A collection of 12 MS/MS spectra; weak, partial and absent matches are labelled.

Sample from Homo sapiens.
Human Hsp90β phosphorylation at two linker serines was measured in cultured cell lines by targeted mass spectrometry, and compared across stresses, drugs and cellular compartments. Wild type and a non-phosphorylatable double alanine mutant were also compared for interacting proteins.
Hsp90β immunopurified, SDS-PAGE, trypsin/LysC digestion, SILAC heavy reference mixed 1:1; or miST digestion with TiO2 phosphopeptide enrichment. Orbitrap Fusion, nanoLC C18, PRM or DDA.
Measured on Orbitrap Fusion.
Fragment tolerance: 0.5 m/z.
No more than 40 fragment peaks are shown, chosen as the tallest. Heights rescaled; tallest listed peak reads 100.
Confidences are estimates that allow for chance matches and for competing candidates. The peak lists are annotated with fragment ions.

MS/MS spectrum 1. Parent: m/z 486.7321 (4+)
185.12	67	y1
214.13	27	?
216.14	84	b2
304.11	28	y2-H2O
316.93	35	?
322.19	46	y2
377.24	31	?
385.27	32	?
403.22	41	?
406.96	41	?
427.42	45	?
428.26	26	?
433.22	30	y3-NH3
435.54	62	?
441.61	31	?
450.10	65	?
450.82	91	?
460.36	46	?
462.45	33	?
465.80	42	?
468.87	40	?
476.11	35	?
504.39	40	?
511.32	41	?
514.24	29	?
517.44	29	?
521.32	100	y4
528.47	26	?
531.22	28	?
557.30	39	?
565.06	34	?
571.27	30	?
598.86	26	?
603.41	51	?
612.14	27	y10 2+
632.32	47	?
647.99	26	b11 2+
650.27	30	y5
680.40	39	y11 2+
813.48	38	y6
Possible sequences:
* SQQLQHHGSQYEAQHR[Label:13C(6)15N(4)], almost certain, 99%
Mods: a heavy SILAC label on R16; Molecular formula: C74[13C]6H120N26[15N]4O27; Precursor error: -1.5 ppm

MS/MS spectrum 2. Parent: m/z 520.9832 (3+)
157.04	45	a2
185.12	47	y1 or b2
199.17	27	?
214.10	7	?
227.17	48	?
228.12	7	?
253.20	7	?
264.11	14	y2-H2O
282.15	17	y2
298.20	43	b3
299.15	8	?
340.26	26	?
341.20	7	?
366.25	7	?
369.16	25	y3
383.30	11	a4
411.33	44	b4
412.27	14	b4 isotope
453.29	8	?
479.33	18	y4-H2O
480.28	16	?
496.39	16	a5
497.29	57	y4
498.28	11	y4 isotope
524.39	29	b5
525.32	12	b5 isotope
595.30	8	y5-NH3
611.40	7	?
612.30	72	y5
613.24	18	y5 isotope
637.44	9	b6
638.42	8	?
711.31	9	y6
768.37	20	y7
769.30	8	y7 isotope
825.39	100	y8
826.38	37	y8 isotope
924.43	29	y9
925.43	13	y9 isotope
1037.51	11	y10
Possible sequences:
* ALLLLLVGGVDQSPR[Label:13C(6)15N(4)], almost certain, 99%
Mods: a heavy SILAC label on R15; Molecular formula: C64[13C]6H123N15[15N]4O20; Precursor error: +0.2 ppm

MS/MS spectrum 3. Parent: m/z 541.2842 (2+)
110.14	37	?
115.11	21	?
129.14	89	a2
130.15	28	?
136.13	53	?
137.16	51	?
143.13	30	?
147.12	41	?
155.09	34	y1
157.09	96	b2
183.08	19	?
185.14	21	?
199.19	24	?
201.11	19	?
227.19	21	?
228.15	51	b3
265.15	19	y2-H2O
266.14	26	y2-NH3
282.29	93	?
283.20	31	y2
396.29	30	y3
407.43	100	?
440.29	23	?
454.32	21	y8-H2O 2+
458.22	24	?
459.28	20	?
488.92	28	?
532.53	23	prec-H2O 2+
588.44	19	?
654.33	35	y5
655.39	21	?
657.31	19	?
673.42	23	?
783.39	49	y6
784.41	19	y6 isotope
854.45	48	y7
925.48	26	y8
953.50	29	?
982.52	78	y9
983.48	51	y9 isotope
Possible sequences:
* VGAAEEELQK[Label:13C(6)15N(2)], almost certain, 99%
Mods: a heavy SILAC label on K10; Molecular formula: C39[13C]6H76N10[15N]2O18; Precursor error: -0.4 ppm

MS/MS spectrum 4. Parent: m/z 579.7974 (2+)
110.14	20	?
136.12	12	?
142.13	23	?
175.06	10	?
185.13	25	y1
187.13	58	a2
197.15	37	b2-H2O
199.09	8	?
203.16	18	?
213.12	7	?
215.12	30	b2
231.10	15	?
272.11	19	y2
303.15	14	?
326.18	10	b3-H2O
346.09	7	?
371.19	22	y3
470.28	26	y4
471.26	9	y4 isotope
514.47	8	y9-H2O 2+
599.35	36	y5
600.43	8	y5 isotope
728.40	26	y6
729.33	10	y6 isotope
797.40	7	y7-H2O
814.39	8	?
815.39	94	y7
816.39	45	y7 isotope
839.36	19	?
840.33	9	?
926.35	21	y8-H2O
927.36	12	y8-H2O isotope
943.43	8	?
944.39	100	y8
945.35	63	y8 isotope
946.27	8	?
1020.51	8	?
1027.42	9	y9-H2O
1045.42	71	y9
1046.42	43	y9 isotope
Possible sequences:
* ITESEEVVSR[Label:13C(6)15N(4)], almost certain, 99%
Mods: a heavy SILAC label on R10; Molecular formula: C41[13C]6H81N9[15N]4O20; Precursor error: -0.1 ppm

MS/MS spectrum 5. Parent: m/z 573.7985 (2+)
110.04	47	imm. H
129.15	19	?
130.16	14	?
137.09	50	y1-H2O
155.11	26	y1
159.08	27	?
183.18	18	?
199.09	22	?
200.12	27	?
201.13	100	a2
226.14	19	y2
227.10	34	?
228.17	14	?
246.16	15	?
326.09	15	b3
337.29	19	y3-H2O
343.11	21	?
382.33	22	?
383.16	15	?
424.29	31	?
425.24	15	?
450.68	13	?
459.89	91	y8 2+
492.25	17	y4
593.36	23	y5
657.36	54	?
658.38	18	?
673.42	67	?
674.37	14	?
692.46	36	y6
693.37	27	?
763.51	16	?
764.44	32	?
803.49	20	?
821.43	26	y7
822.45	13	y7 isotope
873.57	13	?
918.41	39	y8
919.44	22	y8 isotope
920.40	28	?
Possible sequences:
* DIPEVTHEAK[Label:13C(6)15N(2)], almost certain, 99%
Mods: a heavy SILAC label on K10; Molecular formula: C43[13C]6H79N11[15N]2O18; Precursor error: +1.4 ppm

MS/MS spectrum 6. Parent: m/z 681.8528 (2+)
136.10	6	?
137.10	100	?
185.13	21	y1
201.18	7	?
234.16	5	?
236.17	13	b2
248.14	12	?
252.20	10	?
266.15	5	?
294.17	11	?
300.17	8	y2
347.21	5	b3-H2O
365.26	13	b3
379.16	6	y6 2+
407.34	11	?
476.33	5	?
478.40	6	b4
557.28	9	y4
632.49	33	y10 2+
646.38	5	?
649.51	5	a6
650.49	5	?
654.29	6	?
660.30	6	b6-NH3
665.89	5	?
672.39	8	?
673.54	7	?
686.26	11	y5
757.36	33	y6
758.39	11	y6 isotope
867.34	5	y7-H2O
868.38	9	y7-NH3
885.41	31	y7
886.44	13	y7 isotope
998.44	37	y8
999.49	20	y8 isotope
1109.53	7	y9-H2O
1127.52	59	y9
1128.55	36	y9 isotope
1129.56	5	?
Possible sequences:
* VK[Label:13C(6)15N(2)]ELQAEQEDR[Label:13C(6)15N(4)], almost certain, 99%
Mods: a heavy SILAC label on K2 and a heavy SILAC label on R11; Molecular formula: C43[13C]12H93N11[15N]6O22; Precursor error: +0.3 ppm

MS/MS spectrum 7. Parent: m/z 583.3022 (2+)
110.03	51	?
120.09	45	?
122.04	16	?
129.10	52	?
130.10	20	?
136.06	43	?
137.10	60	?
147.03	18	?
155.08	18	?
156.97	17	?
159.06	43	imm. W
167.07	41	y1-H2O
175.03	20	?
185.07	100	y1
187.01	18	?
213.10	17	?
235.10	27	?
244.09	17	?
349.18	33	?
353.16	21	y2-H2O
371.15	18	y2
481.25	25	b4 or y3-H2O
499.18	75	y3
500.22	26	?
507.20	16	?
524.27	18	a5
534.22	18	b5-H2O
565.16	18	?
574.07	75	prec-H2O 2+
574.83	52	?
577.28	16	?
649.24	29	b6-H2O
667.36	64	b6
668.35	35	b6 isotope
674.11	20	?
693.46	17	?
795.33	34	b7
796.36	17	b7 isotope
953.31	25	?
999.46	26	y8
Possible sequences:
* R[Label:13C(6)15N(4)]NLSADQWR[Label:13C(6)15N(4)], almost certain, 99%
Mods: a heavy SILAC label on R1 and a heavy SILAC label on R9; Molecular formula: C36[13C]12H76N10[15N]8O15; Precursor error: -0.4 ppm

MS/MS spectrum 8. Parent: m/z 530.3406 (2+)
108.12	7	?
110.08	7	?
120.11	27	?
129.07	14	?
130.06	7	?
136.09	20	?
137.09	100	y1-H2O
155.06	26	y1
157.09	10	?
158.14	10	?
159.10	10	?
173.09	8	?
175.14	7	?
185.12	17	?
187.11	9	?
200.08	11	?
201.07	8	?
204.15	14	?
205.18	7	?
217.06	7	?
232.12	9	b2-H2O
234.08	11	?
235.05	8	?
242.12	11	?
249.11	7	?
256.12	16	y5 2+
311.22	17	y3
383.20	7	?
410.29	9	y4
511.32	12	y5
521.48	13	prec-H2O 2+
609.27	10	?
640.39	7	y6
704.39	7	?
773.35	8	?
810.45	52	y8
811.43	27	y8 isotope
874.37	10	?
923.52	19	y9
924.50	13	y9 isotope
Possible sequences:
* K[Label:13C(6)15N(2)]IGLETVGVK[Label:13C(6)15N(2)], almost certain, 99%
Mods: a heavy SILAC label on K1 and a heavy SILAC label on K10; Molecular formula: C35[13C]12H86N8[15N]4O14; Precursor error: -0.4 ppm

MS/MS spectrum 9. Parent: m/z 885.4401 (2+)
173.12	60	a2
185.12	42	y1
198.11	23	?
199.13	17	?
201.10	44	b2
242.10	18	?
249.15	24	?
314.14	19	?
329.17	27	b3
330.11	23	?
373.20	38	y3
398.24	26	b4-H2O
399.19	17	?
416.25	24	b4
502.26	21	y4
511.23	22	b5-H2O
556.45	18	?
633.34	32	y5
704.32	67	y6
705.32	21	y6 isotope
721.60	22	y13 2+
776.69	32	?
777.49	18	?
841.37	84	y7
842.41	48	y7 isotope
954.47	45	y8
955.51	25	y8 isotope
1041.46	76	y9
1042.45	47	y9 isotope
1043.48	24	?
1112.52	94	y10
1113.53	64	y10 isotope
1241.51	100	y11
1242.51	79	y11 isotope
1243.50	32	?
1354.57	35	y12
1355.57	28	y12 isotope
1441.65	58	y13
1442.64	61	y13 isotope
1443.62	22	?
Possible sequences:
* SLQSLEASLHAMESTR[Label:13C(6)15N(4)], almost certain, 99%
Mods: a heavy SILAC label on R16; Molecular formula: C66[13C]6H122N18[15N]4O27S; Precursor error: +0.2 ppm

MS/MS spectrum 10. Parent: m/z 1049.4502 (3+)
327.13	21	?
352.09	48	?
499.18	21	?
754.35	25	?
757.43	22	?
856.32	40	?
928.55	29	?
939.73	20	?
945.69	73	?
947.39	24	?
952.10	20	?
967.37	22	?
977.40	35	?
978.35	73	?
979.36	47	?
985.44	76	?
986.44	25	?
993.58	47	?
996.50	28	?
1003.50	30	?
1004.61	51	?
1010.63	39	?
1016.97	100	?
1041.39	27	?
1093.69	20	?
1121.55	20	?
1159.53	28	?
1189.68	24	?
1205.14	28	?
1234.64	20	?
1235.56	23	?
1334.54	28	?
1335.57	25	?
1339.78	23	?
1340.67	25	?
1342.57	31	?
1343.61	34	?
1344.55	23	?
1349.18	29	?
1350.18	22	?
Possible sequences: unknown

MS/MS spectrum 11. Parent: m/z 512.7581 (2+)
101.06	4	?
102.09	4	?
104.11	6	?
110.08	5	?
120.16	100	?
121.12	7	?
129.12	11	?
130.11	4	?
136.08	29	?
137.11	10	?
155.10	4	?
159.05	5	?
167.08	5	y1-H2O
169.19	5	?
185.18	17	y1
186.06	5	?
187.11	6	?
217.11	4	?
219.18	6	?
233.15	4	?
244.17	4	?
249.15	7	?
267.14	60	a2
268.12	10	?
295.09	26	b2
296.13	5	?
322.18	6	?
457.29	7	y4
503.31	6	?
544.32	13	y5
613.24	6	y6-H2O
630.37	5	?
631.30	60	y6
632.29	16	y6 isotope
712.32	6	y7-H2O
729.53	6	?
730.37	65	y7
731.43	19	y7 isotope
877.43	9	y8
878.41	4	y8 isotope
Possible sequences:
* FFVSSSQGR[Label:13C(6)15N(4)], almost certain, 99%
Mods: a heavy SILAC label on R9; Molecular formula: C39[13C]6H67N9[15N]4O14; Precursor error: +0.3 ppm

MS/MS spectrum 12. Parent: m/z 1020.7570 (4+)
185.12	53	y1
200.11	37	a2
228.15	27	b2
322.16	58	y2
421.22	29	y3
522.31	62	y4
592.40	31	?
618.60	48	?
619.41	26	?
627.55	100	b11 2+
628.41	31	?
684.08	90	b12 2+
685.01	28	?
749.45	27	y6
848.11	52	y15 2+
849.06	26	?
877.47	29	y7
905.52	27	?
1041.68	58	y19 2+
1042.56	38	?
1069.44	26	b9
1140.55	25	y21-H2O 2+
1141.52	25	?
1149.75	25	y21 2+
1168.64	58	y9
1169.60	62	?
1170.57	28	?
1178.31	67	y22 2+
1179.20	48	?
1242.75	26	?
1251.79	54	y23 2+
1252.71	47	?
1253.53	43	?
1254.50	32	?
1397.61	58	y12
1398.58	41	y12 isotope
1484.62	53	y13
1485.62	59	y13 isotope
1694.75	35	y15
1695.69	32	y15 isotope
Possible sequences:
* QVFAENK[Label:13C(6)15N(2)]DEIALVLFGTDGTDNPLSGGDQYQNITVHR[Label:13C(6)15N(4)], almost certain, 98%
Mods: a heavy SILAC label on K7 and a heavy SILAC label on R37; Molecular formula: C165[13C]12H273N43[15N]6O61; Precursor error: -0.1 ppm